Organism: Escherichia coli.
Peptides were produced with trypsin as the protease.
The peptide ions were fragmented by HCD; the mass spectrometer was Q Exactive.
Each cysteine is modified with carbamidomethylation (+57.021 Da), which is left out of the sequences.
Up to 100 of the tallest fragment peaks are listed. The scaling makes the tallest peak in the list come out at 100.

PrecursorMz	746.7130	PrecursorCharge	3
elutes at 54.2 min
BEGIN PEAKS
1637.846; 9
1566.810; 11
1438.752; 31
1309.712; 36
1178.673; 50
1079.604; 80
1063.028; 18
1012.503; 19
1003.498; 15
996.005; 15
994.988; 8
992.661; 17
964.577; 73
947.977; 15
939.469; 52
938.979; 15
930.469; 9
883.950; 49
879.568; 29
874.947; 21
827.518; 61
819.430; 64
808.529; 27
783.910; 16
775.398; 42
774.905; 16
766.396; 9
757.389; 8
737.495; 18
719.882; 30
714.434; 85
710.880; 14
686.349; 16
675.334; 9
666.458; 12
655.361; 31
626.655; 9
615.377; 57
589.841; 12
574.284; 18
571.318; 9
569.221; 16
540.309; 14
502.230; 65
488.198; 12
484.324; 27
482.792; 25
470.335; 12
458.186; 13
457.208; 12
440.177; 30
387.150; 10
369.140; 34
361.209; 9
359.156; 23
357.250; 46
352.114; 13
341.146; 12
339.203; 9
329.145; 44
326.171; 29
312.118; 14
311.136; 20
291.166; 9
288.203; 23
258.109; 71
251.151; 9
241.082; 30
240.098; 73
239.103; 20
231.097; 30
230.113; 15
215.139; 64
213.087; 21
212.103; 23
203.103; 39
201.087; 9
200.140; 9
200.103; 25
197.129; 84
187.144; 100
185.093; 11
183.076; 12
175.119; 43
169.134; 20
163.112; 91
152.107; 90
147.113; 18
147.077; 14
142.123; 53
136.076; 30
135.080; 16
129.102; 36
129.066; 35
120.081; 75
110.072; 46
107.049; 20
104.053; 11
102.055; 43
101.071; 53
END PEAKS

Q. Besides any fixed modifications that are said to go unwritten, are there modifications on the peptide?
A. Yes, the following: crotonylation on K16.

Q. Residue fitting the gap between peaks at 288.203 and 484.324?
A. Difference 196.121, in line with lysine (K) with crotonylation (residue mass 196.121).

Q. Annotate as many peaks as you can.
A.
ion	m/z
immonium Q	101.07
immonium E	102.06
immonium M	104.05
immonium H	110.07
y1	175.12
internal EA-H2O	183.08
a2	187.14
b2-H2O	197.13
internal AQ	200.10
internal EA	201.09
internal TE-CO	203.10
internal TE-H2O	213.09
b2	215.14
internal EQ-CO	230.11
internal TE	231.10
internal EQ-H2O	240.10
internal HL	251.15
internal EQ	258.11
y2	288.20
internal QEA-H2O	311.14
b3-H2O	326.17
internal QEA	329.15
internal TEQ-H2O	341.15
internal TEQ	359.16
internal EQE-H2O	369.14
internal EQE	387.15
internal QEAQ	457.21
internal EQEA	458.19
y7 2+	482.79
y3	484.32
internal TEQE	488.20
y8 2+	540.31
y9 2+	589.84
y10 2+	655.36
y16 3+	675.33
y11-H2O 2+	710.88
y5	714.43
y11 2+	719.88
y12-H2O 2+	774.91
y12-NH3 2+	775.40
y12 2+	783.91
y13 2+	819.43
y6	827.52
y14-H2O 2+	874.95
y14 2+	883.95
y15-H2O 2+	938.98
y15-NH3 2+	939.47
y15 2+	947.98
y7	964.58
y16-H2O 2+	1003.50
y16 2+	1012.50
y17 2+	1063.03
y8	1079.60
y9	1178.67
y10	1309.71
y11	1438.75
y12	1566.81
y13	1637.85

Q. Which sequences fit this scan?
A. {"ITEQEAQEMVDHLVMK[+68.0262]LR": "firm"}